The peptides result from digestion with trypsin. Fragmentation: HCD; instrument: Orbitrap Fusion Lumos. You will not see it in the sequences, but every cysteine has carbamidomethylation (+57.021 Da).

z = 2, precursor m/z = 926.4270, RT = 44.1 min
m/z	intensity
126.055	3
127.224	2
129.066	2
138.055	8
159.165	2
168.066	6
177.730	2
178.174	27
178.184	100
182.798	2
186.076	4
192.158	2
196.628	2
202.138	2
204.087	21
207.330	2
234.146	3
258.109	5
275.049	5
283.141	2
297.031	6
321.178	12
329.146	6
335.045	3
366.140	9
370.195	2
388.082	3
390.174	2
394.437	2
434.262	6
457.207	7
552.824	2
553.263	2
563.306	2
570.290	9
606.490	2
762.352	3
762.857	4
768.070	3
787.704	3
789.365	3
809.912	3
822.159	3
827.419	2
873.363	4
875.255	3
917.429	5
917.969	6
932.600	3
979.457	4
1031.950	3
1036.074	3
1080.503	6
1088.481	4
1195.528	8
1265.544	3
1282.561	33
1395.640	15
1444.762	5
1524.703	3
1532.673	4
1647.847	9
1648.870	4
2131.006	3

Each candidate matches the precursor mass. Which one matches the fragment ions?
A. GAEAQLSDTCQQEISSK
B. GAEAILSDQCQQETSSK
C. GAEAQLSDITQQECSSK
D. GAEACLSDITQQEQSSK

The answer is GAEAQLSDTCQQEISSK, option A. Number of matched b and y ions: 15 for A, 6 for B, 12 for C and 6 for D.

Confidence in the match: firm, 99%
Annotation: 1282.561 [y11]; 1395.640 [y12]; 321.178 [y3]; 570.290 [b6]; 1195.528 [y10]; 457.207 [b5]; 1080.503 [y9]; 329.146 [b4]; 434.262 [y4]; 258.109 [b3]; 917.429 [parent-H2O 2+]; 979.457 [y8]; 762.857 [y13 2+ iso1]; 789.365 [y14-NH3 2+]; 1265.544 [y11-NH3]; 234.146 [y2]; 762.352 [y13 2+]; 563.306 [y5]; 553.263 [b6-NH3]; 129.066 [b2]